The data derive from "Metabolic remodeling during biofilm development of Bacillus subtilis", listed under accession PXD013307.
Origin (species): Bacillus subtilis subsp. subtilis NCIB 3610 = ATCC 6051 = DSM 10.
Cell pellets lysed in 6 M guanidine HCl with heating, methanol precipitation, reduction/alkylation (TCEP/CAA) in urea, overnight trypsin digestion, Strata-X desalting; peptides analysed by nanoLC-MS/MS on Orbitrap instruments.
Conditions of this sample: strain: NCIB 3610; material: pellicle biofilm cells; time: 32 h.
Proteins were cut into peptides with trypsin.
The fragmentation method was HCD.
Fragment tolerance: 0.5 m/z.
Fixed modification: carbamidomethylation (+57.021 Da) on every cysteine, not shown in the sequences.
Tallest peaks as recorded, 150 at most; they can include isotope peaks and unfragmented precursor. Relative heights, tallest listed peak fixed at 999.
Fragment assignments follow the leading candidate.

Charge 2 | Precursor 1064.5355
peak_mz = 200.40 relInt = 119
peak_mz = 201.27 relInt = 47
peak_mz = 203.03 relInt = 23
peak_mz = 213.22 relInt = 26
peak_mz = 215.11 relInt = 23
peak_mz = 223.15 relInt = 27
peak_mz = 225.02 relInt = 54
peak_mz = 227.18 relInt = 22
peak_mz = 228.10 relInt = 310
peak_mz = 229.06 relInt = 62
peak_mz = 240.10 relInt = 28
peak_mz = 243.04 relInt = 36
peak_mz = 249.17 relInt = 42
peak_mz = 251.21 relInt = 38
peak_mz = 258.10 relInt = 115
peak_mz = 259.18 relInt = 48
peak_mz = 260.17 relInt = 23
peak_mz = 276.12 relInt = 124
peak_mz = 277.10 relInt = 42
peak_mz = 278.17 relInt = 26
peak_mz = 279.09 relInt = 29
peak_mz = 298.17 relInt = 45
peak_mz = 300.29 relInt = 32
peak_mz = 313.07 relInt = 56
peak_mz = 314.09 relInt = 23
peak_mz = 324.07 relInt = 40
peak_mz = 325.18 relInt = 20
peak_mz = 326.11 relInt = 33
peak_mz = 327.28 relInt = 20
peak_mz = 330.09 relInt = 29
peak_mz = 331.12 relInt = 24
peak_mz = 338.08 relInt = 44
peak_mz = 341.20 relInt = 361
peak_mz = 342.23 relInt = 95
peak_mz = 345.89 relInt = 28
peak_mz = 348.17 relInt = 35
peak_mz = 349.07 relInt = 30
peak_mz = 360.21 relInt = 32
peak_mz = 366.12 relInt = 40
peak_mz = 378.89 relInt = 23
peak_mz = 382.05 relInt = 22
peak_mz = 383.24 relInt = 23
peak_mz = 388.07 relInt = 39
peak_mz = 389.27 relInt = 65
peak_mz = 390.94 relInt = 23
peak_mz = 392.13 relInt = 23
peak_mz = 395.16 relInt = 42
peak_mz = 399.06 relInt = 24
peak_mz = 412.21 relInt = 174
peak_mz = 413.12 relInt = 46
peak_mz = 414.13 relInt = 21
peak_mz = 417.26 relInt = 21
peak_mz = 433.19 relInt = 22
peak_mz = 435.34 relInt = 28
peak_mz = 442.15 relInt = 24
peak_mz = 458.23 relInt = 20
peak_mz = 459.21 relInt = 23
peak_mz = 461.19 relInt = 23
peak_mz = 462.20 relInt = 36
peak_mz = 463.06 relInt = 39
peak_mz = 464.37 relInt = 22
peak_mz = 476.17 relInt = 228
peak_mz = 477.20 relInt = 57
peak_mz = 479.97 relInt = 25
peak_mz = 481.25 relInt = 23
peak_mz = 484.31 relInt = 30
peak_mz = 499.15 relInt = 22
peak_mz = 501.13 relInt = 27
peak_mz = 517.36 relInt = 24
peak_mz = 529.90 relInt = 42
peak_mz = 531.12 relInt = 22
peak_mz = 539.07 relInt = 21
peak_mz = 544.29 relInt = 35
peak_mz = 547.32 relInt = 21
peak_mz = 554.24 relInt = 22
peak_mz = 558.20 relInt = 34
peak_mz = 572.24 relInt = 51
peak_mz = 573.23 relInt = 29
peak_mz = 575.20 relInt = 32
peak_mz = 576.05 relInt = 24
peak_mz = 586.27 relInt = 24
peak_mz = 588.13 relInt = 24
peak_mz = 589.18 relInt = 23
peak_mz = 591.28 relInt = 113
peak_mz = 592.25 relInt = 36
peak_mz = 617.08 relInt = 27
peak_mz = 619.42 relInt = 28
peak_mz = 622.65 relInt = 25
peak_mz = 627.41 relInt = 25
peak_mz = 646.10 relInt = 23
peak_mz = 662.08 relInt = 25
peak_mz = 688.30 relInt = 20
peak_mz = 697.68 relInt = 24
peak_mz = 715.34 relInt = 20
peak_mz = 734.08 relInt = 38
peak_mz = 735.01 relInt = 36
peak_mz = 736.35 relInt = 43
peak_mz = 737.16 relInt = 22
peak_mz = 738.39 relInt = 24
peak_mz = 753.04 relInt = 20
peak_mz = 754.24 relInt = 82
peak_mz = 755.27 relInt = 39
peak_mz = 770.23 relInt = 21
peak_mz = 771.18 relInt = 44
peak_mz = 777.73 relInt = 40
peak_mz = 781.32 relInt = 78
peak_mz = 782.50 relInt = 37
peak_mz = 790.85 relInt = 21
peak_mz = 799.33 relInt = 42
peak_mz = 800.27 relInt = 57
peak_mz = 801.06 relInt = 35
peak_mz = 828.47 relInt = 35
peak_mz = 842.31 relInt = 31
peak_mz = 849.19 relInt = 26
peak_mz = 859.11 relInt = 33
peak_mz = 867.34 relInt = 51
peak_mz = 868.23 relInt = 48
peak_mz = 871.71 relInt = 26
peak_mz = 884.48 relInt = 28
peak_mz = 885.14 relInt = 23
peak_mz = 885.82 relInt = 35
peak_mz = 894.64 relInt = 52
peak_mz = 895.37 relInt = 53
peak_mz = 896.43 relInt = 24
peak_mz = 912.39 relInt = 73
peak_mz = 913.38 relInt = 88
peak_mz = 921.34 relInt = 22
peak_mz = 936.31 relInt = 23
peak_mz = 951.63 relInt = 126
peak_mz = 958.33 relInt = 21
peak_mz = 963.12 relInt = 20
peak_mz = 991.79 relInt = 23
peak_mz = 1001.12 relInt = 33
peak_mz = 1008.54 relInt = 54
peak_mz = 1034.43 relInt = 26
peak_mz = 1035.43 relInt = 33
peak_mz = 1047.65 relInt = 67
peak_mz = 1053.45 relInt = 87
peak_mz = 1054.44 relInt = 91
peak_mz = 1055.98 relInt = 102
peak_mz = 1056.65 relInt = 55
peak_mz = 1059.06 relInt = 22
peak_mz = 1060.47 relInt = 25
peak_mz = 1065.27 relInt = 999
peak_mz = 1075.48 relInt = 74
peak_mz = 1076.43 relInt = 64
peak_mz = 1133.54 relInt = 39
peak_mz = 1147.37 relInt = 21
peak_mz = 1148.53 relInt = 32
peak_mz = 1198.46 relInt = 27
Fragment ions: 276.12 (y2 +EK); 389.27 (y3 +L); 476.17 (y4 +S); 591.28 (y5 +D); 754.24 (y6 +Y); 867.34 (y7 +L); 1053.45 (y9 +GE); 859.11 (y14(2+)); 228.10 (b2 +NL); 341.20 (b3 +L); 412.21 (b4 +A); 575.20 (b5 +Y); 799.33 (b7 +SH); 912.39 (b8 +L); 1075.48 (b9 +Y); 258.10 (y2-H2O); 458.23 (y4-H2O); 459.21 (y4-NH3); 736.35 (y6-H2O); 1035.43 (y9-H2O); 324.07 (b3-NH3); 395.16 (b4-NH3); 781.32 (b7-H2O); 895.37 (b8-NH3); 547.32 (a5); 884.48 (a8); 413.12 (b4 13C); 477.20 (y4 13C); 592.25 (y5 13C); 737.16 (y6-H2O 13C); 755.27 (y6 13C); 782.50 (b7-H2O 13C); 896.43 (b8-NH3 13C); 1076.43 (b9 13C)
Hits:
* NLLAYSHLYGELYDSLEK, confident
Modified residues: none
Molecular formula: C98H146N22O31
Monoisotopic mass: 2127.0524 Da
Error: +1.9 ppm
Bonds covered: 13 of 17
Precursor neutral mass: 2127.056 Da